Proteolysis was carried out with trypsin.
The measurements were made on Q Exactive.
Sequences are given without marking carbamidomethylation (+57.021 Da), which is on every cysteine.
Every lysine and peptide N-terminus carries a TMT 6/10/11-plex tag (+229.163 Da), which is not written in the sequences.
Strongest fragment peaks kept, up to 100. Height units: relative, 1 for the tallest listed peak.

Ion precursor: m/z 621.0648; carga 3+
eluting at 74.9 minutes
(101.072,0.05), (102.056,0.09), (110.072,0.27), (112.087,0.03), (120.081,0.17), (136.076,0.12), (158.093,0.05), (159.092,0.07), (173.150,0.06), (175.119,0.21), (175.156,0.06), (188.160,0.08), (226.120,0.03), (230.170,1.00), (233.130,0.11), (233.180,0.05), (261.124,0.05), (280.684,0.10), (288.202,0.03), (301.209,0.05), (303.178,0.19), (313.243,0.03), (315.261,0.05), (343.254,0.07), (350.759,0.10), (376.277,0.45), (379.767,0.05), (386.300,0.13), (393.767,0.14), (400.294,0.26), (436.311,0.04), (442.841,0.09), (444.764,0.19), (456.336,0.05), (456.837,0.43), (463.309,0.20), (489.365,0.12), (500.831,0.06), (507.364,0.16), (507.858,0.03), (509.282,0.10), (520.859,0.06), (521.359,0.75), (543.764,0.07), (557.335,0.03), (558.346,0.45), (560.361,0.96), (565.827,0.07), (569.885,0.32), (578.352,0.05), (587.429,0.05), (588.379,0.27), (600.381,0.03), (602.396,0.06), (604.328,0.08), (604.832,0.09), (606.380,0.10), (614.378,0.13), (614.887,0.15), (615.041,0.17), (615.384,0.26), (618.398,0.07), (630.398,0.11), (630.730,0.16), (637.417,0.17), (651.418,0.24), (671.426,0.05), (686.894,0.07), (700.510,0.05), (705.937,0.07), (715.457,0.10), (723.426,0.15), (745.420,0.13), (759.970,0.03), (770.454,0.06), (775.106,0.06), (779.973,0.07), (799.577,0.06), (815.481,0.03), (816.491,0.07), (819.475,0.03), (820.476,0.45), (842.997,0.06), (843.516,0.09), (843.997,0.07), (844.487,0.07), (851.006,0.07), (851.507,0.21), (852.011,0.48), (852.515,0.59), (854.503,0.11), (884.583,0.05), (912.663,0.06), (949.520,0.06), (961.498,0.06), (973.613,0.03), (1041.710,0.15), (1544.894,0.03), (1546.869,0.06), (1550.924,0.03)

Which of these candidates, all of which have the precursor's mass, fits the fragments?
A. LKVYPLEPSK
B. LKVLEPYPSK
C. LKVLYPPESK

B; LKVLEPYPSK. Per candidate, the matched b and y ions number 11 for A, 19 for B and 11 for C.

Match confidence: firm, 99%
Annotation: 230.17 -> tag ion | 560.36 -> y3 | 521.36 -> b5 2+ | 820.48 -> y5 | 376.28 -> y1 | 456.84 -> b4 2+ | 569.89 -> b6 2+ | 400.29 -> b3 2+ | 615.38 -> precursor-NH3 3+ | 651.42 -> b7 2+ | 463.31 -> y2 | 1041.71 -> b5 | 723.43 -> y4 | 136.08 -> imm(Y) | 350.76 -> b2 2+ | 280.68 -> y3 2+ | 102.06 -> imm(E) | 343.25 -> b1 | 949.52 -> y6 | 799.58 -> b3 | 912.66 -> b4 | 700.51 -> b2 | 315.26 -> a1 | 759.97 -> y9 2+